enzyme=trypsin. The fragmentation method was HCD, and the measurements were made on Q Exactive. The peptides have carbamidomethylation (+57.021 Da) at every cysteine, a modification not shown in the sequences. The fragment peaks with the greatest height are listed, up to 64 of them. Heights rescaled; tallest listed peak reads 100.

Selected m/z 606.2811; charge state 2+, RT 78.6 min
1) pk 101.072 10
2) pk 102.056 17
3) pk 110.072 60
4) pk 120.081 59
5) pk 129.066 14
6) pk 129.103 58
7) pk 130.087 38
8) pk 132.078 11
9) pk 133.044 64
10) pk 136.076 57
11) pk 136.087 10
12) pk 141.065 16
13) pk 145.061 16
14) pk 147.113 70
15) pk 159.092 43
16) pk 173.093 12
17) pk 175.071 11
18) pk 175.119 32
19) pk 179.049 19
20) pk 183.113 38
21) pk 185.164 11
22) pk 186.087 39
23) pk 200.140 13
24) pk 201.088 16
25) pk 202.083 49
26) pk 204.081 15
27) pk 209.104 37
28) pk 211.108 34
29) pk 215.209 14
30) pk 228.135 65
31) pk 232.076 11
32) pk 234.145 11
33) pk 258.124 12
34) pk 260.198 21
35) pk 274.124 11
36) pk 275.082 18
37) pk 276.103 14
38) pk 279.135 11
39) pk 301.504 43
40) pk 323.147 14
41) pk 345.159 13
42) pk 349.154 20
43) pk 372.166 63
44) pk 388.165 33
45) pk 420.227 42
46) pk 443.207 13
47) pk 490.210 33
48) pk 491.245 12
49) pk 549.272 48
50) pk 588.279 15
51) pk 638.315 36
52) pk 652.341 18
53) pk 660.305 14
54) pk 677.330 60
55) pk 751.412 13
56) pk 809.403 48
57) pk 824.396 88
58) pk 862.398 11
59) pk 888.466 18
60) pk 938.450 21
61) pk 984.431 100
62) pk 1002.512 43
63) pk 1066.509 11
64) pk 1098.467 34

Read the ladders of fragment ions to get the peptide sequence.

The precursor at m/z 606.2811, charge 2+, has a neutral mass of 1210.548 Da.

y ions, from the C-terminus, starting at water plus a proton (19.018):
y1 147.113: +128.095 = K
y2 260.198: +113.085 = L/I
y3 420.227: +160.029 = C(+57.02)
y4 549.272: +129.045 = E
y5 677.330: +128.058 = Q
y6 824.396: +147.066 = F
y7 984.431: +160.035 = C(+57.02)
y8 1098.467: +114.036 = N
Last y ion to whole peptide (MH+): 113.09 = L/I

With a proton (1.007) as the starting point, the b ladder from the N-terminus reads:
b2 228.135: +227.128 = a gap that may be A + R, or L/I + N, or Q + V (this step gives no order)
b3 388.165: +160.030 = C(+57.02)

The peptide in the match is LNCFQECLK, at 1210.547 Da by calculation. Telling L from I takes more than these masses.

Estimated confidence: 0.99
Explained peaks: y7 = 984.431, y6 = 824.396, y1 = 147.113, b2 = 228.135, imm C(cam) = 133.044, y5 = 677.330, imm F = 120.081, y1-H2O = 129.103, y4 = 549.272, y3 = 420.227, y1-NH3 = 130.087, y8 = 1098.467, b2-NH3 = 211.108, b3 = 388.165, y2 = 260.198, imm E = 102.056, y5-NH3 = 660.305, a2 = 200.140, imm Q = 101.072